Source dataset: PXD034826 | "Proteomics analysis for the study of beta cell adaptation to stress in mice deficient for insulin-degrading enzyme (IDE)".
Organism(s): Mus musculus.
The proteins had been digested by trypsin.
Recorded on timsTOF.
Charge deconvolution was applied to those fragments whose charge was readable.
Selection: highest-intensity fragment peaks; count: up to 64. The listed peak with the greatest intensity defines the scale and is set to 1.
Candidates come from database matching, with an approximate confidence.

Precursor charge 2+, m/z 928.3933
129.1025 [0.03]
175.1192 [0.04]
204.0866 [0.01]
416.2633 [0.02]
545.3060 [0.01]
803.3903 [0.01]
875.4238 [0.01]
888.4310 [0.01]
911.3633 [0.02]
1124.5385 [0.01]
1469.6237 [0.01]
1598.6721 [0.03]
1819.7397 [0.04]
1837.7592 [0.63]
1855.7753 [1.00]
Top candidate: QEEKEEEEEEEAVAR and a sodium ion in place of a proton (+21.982 Da), position not fixed by the fragments
Conf.: weak
Neutral mass: 1854.772 Da
Explained peaks:
- y1, 175.12
- y4, 416.26
- y5, 545.31
- y7, 803.39
- y13, 1598.67
- p, 1855.78